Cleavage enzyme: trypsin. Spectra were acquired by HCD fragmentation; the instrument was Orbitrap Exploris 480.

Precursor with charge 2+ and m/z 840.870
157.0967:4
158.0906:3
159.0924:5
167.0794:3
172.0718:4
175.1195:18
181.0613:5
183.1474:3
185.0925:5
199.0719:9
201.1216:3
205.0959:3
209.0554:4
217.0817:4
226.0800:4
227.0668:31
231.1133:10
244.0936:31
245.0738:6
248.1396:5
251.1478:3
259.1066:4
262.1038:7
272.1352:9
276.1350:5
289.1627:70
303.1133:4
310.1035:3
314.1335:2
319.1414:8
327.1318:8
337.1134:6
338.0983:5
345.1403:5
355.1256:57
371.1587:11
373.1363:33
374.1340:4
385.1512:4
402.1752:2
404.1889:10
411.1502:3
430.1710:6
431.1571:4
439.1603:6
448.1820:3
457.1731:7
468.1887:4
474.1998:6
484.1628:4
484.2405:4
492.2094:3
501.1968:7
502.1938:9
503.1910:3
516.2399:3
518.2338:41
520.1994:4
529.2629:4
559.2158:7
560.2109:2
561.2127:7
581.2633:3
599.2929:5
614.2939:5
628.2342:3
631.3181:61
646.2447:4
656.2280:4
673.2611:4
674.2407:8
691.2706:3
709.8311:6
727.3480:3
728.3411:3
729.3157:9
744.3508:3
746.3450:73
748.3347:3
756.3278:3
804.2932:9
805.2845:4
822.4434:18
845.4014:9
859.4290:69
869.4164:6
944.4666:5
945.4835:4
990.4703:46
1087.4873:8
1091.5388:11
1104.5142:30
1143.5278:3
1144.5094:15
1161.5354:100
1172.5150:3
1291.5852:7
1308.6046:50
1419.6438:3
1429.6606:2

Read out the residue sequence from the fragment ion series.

Since the precursor at m/z 840.870 has charge 2+, its neutral mass is 1679.725 Da.

Here is the y series, read from the C-terminus and starting from water plus a proton (19.018):
y1 175.1195: +156.1017 = R
y2 289.1627: +114.0432 = N
y3 404.1889: +115.0262 = D
y4 518.2338: +114.0449 = N
y5 631.3181: +113.0843 = L/I
y6 746.3450: +115.0269 = D
y7 859.4290: +113.0840 = L/I
y8 990.4703: +131.0413 = M
y9 1104.5142: +114.0439 = N
y10 1161.5354: +57.0212 = G
y11 1308.6046: +147.0692 = F
Subtracting the last y ion from MH+: 372.13 = an unread stretch

Here is the b series, read from the N-terminus and starting from a proton (1.007):
b 373.1363: +372.1290 = an unread stretch
b 691.2706: +318.1343 = an unread stretch

These steps get as far as [372.1290 Da]FGNMLDLNDNR, leaving the gaps open. Mass does not tell L from I, so L stands for either.

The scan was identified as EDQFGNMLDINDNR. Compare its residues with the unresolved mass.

EDQ accounts for the 372.1290 gap (calc. 372.128).
Total: 1679.721 Da calculated, 1679.725 Da from the precursor.

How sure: 0.99
Annotation: y1-NH3 (158.0906), GN internal (172.0718), y1 (175.1195), FG internal (205.0959), a2 (217.0817), b2-H2O (227.0668), DQ internal (244.0936), QF-CO internal (248.1396), y2-NH3 (272.1352), QF internal (276.1350), y2 (289.1627), GNM internal (303.1133), FGN internal (319.1414), a3 (345.1403), b3-H2O (355.1256), b3 (373.1363), y3 (404.1889), DQFG internal (448.1820), NMLD internal (474.1998), b4-H2O (502.1938), y4 (518.2338), b5-H2O (559.2158), y5-NH3 (614.2939), y5 (631.3181), b6-H2O (673.2611), b6-NH3 (674.2407), b6 (691.2706), y12-H2O²⁺ (709.8311), y6-H2O (728.3411), y6-NH3 (729.3157), y6 (746.3450), b7-H2O (804.2932), b7-NH3 (805.2845), y7 (859.4290), y8 (990.4703), y9-NH3 (1087.4873), y9 (1104.5142), y10-H2O (1143.5278), y10-NH3 (1144.5094), y10 (1161.5354), y11-NH3 (1291.5852), y11 (1308.6046), y12-NH3 (1419.6438)